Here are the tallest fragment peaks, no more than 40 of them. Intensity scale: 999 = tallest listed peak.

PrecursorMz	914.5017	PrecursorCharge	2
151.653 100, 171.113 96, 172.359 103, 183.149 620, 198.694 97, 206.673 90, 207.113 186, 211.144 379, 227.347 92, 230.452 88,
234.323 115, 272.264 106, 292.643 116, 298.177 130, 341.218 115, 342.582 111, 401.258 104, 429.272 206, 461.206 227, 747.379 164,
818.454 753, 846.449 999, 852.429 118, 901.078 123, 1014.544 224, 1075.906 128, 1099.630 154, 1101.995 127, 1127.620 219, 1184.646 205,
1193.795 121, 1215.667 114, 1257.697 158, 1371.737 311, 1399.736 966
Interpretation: SFPTRSAVPALGTNPISL [0.90]
Chemical formula: C82H134N22O25; Calculated mass: 1826.9890 Da; Bond coverage: 6 of 17; Termini: one end was not made by the enzyme
Assignments: b8 846.449 | b14 1399.736 | a8 818.454 | a14 1371.737 | b10 1014.544 | b11 1127.620 | y4 429.272 | b12 1184.646 | a2 207.113 | b7 747.379 | a11 1099.630 | int. PIS 298.177

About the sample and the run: Sample origin: Caenorhabditis elegans. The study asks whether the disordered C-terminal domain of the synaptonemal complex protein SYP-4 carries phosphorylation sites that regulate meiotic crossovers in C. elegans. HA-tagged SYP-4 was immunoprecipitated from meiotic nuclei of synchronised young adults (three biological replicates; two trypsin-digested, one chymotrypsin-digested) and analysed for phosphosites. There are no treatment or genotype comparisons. Sample details: strain: syp-4::ha(ie29); gfp::cosa-1(meIs8); genotype: HA-tagged SYP-4, GFP-tagged COSA-1; material: meiotic nuclei from germline; time: young adult (48 hours after L1); medium: peptone-enriched nematode growth medium with E. coli OP50; treatment: bait: anti-HA antibody (SYP-4::HA); extract: anti-HA immunoprecipitation, in-gel digestion. Protease used: chymotrypsin.